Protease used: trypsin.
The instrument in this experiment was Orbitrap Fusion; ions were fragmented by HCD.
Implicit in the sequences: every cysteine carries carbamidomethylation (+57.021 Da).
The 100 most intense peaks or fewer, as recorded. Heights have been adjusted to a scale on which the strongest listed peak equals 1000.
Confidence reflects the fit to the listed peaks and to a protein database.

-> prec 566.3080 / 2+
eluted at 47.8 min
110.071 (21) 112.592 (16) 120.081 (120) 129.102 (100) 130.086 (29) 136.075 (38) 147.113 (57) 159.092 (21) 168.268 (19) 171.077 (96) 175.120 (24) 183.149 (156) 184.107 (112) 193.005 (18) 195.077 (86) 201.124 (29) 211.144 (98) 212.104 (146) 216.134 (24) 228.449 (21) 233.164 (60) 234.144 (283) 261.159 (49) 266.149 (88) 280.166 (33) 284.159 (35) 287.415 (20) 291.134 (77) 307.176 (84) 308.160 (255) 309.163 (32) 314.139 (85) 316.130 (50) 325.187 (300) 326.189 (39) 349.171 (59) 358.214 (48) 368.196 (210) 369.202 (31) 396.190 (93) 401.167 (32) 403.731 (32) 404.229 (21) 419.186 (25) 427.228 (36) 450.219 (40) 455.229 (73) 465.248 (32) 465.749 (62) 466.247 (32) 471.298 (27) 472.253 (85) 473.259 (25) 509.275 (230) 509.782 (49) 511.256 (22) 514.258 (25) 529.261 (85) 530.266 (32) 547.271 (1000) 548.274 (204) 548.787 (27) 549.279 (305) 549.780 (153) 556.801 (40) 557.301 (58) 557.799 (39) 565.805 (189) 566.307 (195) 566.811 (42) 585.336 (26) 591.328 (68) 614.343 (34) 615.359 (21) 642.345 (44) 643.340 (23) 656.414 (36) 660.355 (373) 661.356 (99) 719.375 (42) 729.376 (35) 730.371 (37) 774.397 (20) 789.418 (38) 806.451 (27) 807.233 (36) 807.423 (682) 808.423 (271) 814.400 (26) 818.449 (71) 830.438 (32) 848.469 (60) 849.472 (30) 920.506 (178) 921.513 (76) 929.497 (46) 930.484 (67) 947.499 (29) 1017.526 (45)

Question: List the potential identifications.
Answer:
1. NPIFLPTDSK (confidence 0.99)

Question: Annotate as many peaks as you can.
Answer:
  120.081 imm F
  129.102 y1-H2O
  130.086 y1-NH3
  147.113 y1
  183.149 int. PI-CO
  184.107 a2
  195.077 b2-NH3
  211.144 int. PI
  212.104 b2
  216.134 y2-H2O
  233.164 int. IF-CO
  234.144 y2
  261.159 int. IF
  307.176 b3-H2O
  308.160 b3-NH3
  309.163 b3-NH3 iso1
  325.187 b3
  326.189 b3 iso1
  349.171 y3
  358.214 int. PIF
  401.167 int. PTDS
  450.219 y4
  455.229 b4-NH3
  471.298 int. PIFL
  472.253 b4
  473.259 b4 iso1
  529.261 y5-H2O
  530.266 y5-H2O iso1
  547.271 y5
  548.274 y5 iso1
  557.301 prec-H2O(2+)
  557.799 prec-H2O(2+) iso1
  566.307 prec(2+)
  566.811 prec(2+) iso1
  585.336 b5
  642.345 y6-H2O
  660.355 y6
  661.356 y6 iso1
  789.418 y7-H2O
  807.423 y7
  808.423 y7 iso1
  920.506 y8
  921.513 y8 iso1

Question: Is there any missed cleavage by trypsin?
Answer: Missed sites: 0.

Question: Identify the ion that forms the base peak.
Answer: For m/z 547.271, the assignment is y5: the last 5 residues (PTDSK), charge 1+.

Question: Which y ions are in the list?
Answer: y1, y2, y3, y4, y5, y6, y7 and y8.